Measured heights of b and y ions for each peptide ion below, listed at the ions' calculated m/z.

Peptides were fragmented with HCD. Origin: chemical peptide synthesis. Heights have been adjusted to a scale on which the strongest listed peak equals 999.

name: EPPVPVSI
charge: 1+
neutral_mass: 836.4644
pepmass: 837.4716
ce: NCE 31
219.134  110 y2
227.103  60 b2
318.202  40 y3
324.155  140 b3
415.255  999 y4
423.224  140 b4
514.324  10 y5
520.277  20 b5
611.376  50 y6
619.345  30 b6
706.377  20 b7
708.429  140 y7

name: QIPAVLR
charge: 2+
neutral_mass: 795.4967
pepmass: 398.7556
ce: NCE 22
175.119  10 y1
242.150  160 b2
278.184  679 y5^2
288.203  30 y2
387.271  30 y3
458.309  40 y4
555.361  999 y5

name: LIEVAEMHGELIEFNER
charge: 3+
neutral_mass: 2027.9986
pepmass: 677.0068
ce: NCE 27
227.175  180 b2
356.218  60 b3
565.273  50 y4
622.307  80 y10^2
668.352  20 b12^2
687.827  50 y11^2
694.315  100 y5
752.348  40 y12^2
787.867  240 y13^2
807.400  20 y6
837.401  290 y14^2
901.923  999 y15^2
920.484  40 y7
958.465  130 y16^2
1106.548  100 y9
1109.530  40 b10
1243.607  40 y10
1374.647  10 y11

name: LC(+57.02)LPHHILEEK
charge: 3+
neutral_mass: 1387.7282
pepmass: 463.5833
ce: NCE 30
147.113  190 y1
274.122  609 b2
276.155  360 y2
384.716  200 y6^2
405.198  80 y3
436.234  60 b7^2
453.246  719 y7^2
484.259  20 b4
492.776  120 b8^2
501.772  999 y8^2
518.282  230 y4
558.314  300 y9^2
621.318  30 b5
631.366  240 y5
638.329  509 y10^2
758.377  120 b6
768.425  539 y6
871.461  70 b7
905.484  170 y7
984.545  20 b8
1002.537  480 y8

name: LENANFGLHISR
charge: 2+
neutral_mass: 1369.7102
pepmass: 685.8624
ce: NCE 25
175.119  90 y1
243.134  300 b2
262.151  350 y2
357.177  270 b3
375.235  220 y3
415.238  10 y7^2
428.214  160 b4
472.259  70 y8^2
507.778  70 y9^2
512.294  410 y4
542.257  90 b5
564.799  999 y10^2
625.378  90 y5
629.320  300 y11^2
682.399  669 y6
689.325  110 b6
746.347  30 b7
829.468  400 y7
859.431  40 b8
943.511  529 y8
996.490  140 b9
1014.548  260 y9
1109.574  150 b10
1128.591  440 y10
1196.606  50 b11
1257.633  30 y11

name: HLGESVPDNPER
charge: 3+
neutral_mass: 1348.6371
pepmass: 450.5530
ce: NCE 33
175.119  270 y1
251.150  599 b2
304.162  30 y2
308.172  60 b3
364.172  619 y6^2
401.214  539 y3
437.214  210 b4
515.257  829 y4
524.246  569 b5
623.315  170 b6
630.284  599 y5
727.337  999 y6

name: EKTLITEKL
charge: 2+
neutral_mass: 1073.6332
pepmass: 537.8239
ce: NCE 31
132.102  500 y1
258.145  362 b2
260.197  896 y2
359.193  396 b3
389.239  207 y3
409.255  69 y7^2
473.303  258 y8^2
490.287  775 y4
585.361  155 b5
603.371  534 y5
686.408  138 b6
716.455  258 y6
817.503  999 y7
943.546  172 b8

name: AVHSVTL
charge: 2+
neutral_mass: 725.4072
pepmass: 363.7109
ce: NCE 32
132.102  999 y1
171.113  80 b2
233.150  200 y2
298.164  50 b6^2
308.172  559 b3
395.204  400 b4
494.272  160 b5
595.320  200 b6

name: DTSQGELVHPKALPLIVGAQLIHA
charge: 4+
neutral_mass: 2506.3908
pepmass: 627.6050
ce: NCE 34
217.082  490 b2
227.114  999 y2
291.174  50 y5^2
304.114  20 b3
326.692  50 y6^2
340.198  300 y3
355.203  20 y7^2
404.737  250 y8^2
432.173  60 b4
453.282  190 y4
489.194  40 b5
529.623  30 b15^3
566.348  30 y11^2
581.341  150 y5
618.237  40 b6
619.347  20 b18^3
652.378  180 y6
688.862  50 b13^2
709.399  849 y7
723.407  40 b21^3
731.321  40 b7
735.435  10 y21^3
737.388  60 b14^2
793.930  220 b15^2
808.468  310 y8
830.389  30 b8
850.473  110 b16^2
921.552  40 y9
967.448  50 b9